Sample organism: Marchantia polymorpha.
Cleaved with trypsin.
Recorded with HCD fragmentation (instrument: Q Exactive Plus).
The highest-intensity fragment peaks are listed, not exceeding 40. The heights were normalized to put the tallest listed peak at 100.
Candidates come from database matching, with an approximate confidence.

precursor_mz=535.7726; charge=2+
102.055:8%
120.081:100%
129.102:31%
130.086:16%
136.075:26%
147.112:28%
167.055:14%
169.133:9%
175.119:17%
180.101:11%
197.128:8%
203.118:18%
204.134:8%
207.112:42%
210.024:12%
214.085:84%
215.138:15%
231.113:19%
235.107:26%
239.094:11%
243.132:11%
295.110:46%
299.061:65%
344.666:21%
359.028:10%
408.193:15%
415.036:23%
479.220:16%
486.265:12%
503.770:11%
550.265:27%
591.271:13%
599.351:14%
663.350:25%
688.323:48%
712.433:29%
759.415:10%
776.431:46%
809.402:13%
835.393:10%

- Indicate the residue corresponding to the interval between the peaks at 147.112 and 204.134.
  Observed 57.022, residue mass 57.021, matched to glycine (G).

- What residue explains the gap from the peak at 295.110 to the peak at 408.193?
  The spacing comes out at 113.083. That corresponds to leucine or isoleucine (L/I), residue mass 113.084.

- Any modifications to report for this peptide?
  Yes, report oxidation on M2 and oxidation on M6.

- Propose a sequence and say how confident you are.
  FM[Oxidation]LLAM[Oxidation]QGK
Confidence: 99%

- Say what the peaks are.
  120.081 Imm-F; 129.102 y1-18; 130.086 y1-17; 147.112 y1; 204.134 y2; 231.113 b2-64; 295.110 b2; 408.193 b3; 479.220 y4; 486.265 y5-64; 503.770 parent-64(2+); 550.265 y5; 599.351 y6-64; 663.350 y6; 712.433 y7-64; 776.431 y7

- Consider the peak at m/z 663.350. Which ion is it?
  m/z 663.350: y6, the last 6 residues (LAMQGK), charge 1+.

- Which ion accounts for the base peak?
  At m/z 120.081 the ion is Imm-F, which denotes the immonium ion of phenylalanine.